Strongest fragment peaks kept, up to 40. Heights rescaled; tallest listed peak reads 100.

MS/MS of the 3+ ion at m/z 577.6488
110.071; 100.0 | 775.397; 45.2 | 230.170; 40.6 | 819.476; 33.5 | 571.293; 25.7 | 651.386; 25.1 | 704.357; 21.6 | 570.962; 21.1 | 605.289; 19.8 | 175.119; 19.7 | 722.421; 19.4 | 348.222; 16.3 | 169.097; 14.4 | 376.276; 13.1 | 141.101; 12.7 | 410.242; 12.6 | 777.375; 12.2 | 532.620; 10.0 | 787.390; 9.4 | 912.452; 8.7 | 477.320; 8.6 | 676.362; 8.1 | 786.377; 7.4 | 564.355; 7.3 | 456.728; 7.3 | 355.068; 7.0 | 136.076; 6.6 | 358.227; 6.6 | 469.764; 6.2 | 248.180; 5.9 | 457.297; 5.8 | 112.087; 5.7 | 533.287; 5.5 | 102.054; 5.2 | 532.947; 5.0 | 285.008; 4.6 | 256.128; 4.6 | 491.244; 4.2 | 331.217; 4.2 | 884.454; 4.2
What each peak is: 376.276 -> y1 +K(tmt); 477.320 -> y2 +T; 564.355 -> y3 +S; 651.386 -> y4 +S; 722.421 -> y5 +A; 819.476 -> y6 +P; 410.242 -> y6++; 331.217 -> b1 +(tmt)-T; 491.244 -> b2 +C(cam); 605.289 -> b3 +N; 704.357 -> b4 +V; 775.397 -> b5 +A; 912.452 -> b6 +H; 456.728 -> b6++; 469.764 -> y7-H2O++; 676.362 -> a4; 884.454 -> a6; 141.101 -> int(PA-CO); 169.097 -> int(PA); 256.128 -> int(PAS); 110.071 -> H immonium; 230.170 -> tag ion
Candidates:
1) (tmt)-TC(cam)NVAHPASSTK(tmt) 99%
Calculated monoisotopic mass: 1729.9187 Da
Precursor mass error: +3.4 ppm
Explained intensity: 70%
Bonds covered: 11 of 11
Cleavage: one end was not made by the enzyme
Residues the ladder does not order: none

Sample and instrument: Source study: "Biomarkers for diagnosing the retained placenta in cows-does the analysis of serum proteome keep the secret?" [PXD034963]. The material is from Bos taurus. The sample: material: serum; time: 12-24 h after calving; mixed groups: retained placenta and physiologic puerperium samples plus pooled internal standard. Digestion was done with trypsin. The peptides were measured on Q Exactive.